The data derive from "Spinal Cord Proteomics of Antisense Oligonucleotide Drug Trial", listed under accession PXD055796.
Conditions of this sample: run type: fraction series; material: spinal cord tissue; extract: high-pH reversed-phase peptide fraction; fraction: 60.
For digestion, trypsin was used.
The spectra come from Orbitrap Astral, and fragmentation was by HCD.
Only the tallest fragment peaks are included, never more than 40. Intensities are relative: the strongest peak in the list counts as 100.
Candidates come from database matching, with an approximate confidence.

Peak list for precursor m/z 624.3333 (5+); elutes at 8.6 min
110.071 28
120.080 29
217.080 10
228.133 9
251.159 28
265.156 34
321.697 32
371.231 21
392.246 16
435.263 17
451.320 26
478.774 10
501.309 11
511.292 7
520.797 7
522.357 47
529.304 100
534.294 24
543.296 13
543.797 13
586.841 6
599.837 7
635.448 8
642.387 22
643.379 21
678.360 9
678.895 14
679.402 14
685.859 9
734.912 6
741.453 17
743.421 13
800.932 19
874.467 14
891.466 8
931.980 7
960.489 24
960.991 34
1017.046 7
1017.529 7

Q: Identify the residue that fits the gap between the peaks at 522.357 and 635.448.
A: Gap 113.091: leucine or isoleucine (L/I), residue mass 113.084.

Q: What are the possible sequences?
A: [TMTpro]-SHIVQSEIGDFDEALDREHLAK[TMTpro]
Posterior probability: 0.99

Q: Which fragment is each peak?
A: immonium H at 110.071, immonium F at 120.080, SE internal at 217.080, VQ internal at 228.133, b2++ at 265.156, b3++ at 321.697, b4++ at 371.231, b1 at 392.246, b5++ at 435.263, y1 at 451.320, b6++ at 478.774, a2 at 501.309, b2-H2O at 511.292, y2 at 522.357, b2 at 529.304, y11+++ at 534.294, b7++ at 543.296, b7++ M+1 at 543.797, y7++ at 586.841, b8++ at 599.837, y3 at 635.448, b3 at 642.387, y8++ at 643.379, y15+++ at 678.360, y9++ at 678.895, y9++ M+1 at 679.402, b10++ at 685.859, y10-NH3++ at 734.912, b4 at 741.453, y10++ at 743.421, y11++ at 800.932, y12++ at 874.467, y13++ at 931.980, y14++ at 960.489, y14++ M+1 at 960.991, y15++ at 1017.046

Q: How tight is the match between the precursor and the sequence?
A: The calculated m/z is 624.3350, so the error is -2.8 ppm.

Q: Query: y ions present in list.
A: y1, y2, y3, y7, y8, y9, y10, y11, y12, y13, y14 and y15.